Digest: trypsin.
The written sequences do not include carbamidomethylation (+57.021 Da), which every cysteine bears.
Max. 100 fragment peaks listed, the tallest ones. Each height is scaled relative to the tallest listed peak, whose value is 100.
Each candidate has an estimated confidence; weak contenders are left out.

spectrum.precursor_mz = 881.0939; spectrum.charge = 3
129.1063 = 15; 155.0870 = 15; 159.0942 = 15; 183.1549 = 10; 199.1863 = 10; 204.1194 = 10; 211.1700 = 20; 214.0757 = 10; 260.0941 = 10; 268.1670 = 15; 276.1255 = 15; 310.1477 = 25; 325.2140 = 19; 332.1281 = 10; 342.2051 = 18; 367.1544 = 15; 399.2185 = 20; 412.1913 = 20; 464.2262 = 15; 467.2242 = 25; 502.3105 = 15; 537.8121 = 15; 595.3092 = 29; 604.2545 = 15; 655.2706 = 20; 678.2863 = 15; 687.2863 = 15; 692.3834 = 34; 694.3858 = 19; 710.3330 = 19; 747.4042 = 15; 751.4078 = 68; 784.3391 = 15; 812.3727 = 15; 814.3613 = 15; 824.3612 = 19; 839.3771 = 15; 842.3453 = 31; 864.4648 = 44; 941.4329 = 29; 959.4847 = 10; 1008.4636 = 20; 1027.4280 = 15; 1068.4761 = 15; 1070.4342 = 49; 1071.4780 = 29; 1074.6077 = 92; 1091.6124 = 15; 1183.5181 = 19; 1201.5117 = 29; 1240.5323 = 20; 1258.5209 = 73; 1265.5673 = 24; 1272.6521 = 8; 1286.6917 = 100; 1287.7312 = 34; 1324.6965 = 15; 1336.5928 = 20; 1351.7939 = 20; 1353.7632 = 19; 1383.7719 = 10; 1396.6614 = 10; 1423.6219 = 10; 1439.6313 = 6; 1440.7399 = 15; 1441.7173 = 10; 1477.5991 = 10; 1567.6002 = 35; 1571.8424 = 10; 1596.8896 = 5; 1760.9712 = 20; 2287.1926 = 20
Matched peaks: 595.3092 = y5; 694.3858 = y6 +V; 751.4078 = y7 +G; 1074.6077 = y10 +PIL; 537.8121 = y10^2+; 1286.6917 = y12 +PD; 1383.7719 = y13 +P; 692.3834 = y13^2+; 1571.8424 = y15 +MG; 842.3453 = b7; 941.4329 = b8 +V; 1201.5117 = b10 +EM; 1258.5209 = b11 +G; 678.2863 = b12^2+ +P; 784.3391 = b14^2+ +PD; 687.2863 = b6-H2O; 824.3612 = b7-H2O; 1183.5181 = b10-H2O; 1240.5323 = b11-H2O; 814.3613 = a7; 159.0942 = imm. W
Best hit: ASSW[Oxidation]WAHVEMGPPDPILGVTEAFK, 25%; alternatively ASSWW[Oxidation]AHVEMGPPDPILGVTEAFK, 25%; alternatively ASSWWAHVEM[Oxidation]GPPDPILGVTEAFK, 25%; alternatively ASSWWAH[Oxidation]VEMGPPDPILGVTEAFK, 10%
Too few site-determining ions to place the modification firmly.